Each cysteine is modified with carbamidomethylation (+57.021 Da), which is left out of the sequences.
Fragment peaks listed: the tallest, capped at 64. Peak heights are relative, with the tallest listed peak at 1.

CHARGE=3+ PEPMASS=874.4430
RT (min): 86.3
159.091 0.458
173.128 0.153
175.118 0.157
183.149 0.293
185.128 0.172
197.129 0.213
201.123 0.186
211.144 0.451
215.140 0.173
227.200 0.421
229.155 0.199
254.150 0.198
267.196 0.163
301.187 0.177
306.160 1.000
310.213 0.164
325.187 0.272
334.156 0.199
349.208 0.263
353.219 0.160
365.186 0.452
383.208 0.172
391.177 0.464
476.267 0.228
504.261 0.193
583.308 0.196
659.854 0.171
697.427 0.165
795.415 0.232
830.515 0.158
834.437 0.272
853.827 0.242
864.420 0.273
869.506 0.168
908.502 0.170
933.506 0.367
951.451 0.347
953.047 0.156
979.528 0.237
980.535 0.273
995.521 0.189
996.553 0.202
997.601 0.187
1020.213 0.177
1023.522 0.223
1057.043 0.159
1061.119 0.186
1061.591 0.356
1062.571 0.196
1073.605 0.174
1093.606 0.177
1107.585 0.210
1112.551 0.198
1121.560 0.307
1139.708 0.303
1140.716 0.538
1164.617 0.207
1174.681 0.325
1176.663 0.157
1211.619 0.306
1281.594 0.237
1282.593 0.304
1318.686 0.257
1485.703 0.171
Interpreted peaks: 175.118 -> y(1) +R, 306.160 -> y(2) +M, 864.420 -> y(7), 951.451 -> y(8) +S, 1121.560 -> y(10) +GL, 1281.594 -> y(11) +C, 383.208 -> b(3) +WPV, 795.415 -> b(7), 908.502 -> b(8) +L, 979.528 -> b(9) +A, 325.187 -> PVQ internal, 159.091 -> immonium W, 980.535 -> b(9) M+1, 1282.593 -> y(11) M+1
Putative peptide: WPVQNGLLAITFCGLSSLDKDMR (confidence 90%)
Calculated monoisotopic mass: 2620.3142 Da | Bond coverage: 10 of 22 | From protein: Nucleolar pre-ribosomal-associated protein 1 (Dmel\CG12499, Q9VD07) | Taxon: Drosophila melanogaster

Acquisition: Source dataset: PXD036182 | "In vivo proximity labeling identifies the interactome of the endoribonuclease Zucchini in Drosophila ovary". Sample source (organism): Drosophila melanogaster. Experimental condition: material: ovary; genotype: transgenic Zucchini-TurboID; treatment: bait: Zucchini-TurboID; extract: streptavidin-enriched biotinylated peptides. enzyme=trypsin. The spectra come from Orbitrap Eclipse, and fragmentation was by HCD.